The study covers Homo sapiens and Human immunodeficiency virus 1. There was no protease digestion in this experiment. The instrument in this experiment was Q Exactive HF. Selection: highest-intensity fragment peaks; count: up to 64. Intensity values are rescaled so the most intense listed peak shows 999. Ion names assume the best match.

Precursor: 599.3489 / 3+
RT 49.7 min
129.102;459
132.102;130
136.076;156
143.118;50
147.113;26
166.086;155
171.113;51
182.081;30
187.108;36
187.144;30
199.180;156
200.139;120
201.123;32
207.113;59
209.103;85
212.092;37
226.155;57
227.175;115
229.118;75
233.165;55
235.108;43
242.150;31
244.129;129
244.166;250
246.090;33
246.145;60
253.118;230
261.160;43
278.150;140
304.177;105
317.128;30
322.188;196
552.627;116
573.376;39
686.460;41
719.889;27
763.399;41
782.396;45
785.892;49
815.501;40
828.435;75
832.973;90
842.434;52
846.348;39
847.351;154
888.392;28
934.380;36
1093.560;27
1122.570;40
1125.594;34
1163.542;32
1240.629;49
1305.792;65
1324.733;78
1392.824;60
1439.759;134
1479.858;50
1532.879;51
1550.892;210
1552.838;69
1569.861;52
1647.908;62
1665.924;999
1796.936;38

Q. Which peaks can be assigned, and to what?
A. 132.102 y1, 246.145 y2, 1569.861 y14, 227.175 b2, 573.376 b5, 686.460 b6, 815.501 b7, 1305.792 b11, 1392.824 b12, 1479.858 b13, 1550.892 b14, 832.973 b15 2+, 229.118 y2-NH3, 1093.560 y10-NH3, 1552.838 y14-NH3, 1665.924 y15-NH3, 1532.879 b14-H2O, 1647.908 b15-NH3, 199.180 a2, 200.139 internal-AK, 207.113 internal-YA-CO, 233.165 internal-FL-CO, 235.108 internal-YA, 261.160 internal-FL, 136.076 Imm-Y

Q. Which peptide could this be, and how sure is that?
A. LLAKFLEKKYASSANL (confidence 99%)